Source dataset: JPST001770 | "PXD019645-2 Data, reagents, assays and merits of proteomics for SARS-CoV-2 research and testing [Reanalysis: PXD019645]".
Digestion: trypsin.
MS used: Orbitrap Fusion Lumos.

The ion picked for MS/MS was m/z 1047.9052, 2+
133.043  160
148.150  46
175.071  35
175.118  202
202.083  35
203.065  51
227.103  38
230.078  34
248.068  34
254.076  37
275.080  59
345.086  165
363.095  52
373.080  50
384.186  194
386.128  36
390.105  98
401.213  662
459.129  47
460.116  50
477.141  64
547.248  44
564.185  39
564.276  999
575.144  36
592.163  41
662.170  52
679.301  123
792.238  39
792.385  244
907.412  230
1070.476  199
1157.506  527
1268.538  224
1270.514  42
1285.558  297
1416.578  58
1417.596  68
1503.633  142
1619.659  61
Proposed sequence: DSC(+57.02)NDSMQSYDLDYPER
Confidence: high
Chemical formula: C84H123N23O36S2
Precursor error: +0.8 ppm
Explained intensity: 92%
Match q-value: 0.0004
Order taken from the database: D1-S2, S6-M7, P15-E16
Ion assignments: 175.118: y1, 401.213: y3, 564.276: y4, 679.301: y5, 792.385: y6, 907.412: y7, 1070.476: y8, 1157.506: y9, 1285.558: y10, 1503.633: y12, 203.065: b2, 363.095: b3, 477.141: b4, 592.163: b5, 384.186: y3-NH3, 547.248: y4-NH3, 1268.538: y10-NH3, 345.086: b3-H2O, 459.129: b4-H2O, 460.116: b4-NH3, 575.144: b5-NH3, 662.170: b6-NH3, 175.071: a2, 202.083: internal-ND-CO, 227.103: internal-PE, 230.078: internal-ND, 248.068: internal-SC(+57.02), 275.080: internal-C(+57.02)N, 390.105: internal-C(+57.02)ND, 133.043: C(cam) immonium